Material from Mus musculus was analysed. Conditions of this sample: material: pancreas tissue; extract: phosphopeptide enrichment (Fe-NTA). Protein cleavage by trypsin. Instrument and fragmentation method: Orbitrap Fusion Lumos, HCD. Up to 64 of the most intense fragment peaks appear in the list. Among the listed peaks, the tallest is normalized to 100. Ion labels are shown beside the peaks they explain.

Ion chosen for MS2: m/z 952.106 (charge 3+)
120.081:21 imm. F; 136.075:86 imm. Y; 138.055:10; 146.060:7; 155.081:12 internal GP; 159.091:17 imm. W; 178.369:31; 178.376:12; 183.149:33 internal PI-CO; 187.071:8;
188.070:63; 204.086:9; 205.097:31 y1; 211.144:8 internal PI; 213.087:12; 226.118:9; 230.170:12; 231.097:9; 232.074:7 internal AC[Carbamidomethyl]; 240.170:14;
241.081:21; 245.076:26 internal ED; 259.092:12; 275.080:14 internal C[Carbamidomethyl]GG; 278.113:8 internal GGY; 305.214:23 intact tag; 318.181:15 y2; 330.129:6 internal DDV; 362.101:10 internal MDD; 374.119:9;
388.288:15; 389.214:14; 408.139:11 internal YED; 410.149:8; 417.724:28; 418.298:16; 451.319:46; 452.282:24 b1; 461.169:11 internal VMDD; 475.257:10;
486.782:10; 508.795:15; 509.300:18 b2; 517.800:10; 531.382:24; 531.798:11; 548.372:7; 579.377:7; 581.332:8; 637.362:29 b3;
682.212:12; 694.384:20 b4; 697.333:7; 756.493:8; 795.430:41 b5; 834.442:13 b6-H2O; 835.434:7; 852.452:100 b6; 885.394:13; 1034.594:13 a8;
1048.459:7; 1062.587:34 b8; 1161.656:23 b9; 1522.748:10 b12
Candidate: [TMTpro]-FGQGTGPIVMDDVAC[Carbamidomethyl]GGYEDYLW
Confidence: very strong, 99%
Alternative assignments: nothing close
Modified residues: a TMTpro tag on the N-terminus and carbamidomethylation on C15
Calculated monoisotopic mass: 2853.2951 Da
Explained intensity: 56%
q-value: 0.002
Protein: Scavenger receptor cysteine-rich domain-containing protein DMBT1 (Dmbt1, Q60997)
Measured neutral mass: 2853.296 Da
Cleavage: one end was not made by the enzyme